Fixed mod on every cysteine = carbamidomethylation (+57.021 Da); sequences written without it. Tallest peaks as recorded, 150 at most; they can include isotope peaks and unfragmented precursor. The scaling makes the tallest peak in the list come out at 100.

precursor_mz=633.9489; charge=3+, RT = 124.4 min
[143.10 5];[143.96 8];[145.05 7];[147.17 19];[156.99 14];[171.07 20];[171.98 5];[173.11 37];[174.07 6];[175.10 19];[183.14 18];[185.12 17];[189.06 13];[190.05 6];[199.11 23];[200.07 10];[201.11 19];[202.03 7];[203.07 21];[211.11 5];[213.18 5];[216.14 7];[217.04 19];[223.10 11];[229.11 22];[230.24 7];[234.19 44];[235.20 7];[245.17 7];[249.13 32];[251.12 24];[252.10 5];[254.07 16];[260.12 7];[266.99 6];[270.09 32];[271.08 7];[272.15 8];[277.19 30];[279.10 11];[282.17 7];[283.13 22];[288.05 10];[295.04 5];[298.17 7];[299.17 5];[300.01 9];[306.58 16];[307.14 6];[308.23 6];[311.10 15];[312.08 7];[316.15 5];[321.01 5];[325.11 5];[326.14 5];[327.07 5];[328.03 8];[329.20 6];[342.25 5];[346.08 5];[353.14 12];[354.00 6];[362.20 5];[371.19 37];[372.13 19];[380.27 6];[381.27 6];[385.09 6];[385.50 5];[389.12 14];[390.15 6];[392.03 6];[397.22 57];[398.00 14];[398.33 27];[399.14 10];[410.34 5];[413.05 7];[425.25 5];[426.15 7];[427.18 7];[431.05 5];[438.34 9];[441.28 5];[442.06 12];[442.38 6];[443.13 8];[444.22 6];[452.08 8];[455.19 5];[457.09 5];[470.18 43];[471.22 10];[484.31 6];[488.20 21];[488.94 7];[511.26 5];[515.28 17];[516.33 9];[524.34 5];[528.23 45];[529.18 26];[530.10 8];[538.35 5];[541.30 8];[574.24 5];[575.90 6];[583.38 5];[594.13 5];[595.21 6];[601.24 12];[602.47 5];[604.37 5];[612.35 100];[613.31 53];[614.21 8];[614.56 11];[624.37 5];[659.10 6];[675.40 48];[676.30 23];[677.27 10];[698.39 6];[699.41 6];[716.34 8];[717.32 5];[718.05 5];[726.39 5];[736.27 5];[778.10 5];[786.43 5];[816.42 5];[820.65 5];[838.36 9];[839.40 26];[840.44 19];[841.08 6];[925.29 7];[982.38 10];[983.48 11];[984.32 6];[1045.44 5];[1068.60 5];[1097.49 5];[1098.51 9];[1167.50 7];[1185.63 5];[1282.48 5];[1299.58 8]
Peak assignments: 147.17: y1 | 234.19: y2 | 397.22: y3 | 528.23: y4 | 675.40: y5 | 838.36: y6 | 982.38: y8 | 1097.49: y9 | 1299.58: y11 | 217.04: b2 | 288.05: b3 | 389.12: b4 | 488.20: b5 | 601.24: b6 | 716.34: b7 | 216.14: y2-H2O | 511.26: y4-NH3 | 270.09: b3-H2O | 371.19: b4-H2O | 470.18: b5-H2O | 189.06: a2 | 260.12: a3 | 199.11: b2-H2O or y3^2+ | 676.30: y5 13C
Peptide candidates: {"N[Deamidated]TATVLDSDGSYFMYSK": "high"}
Modifications: deamidation on N1 | Chemical formula: C83H122N18O31S | Monoisotopic mass: 1898.8244 Da | Precursor error: +0.2 ppm | Measured neutral mass: 1898.825 Da

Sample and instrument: Organism(s): Mus musculus. The protease used was trypsin. MS2 resolution: low (0.5 m/z tolerance).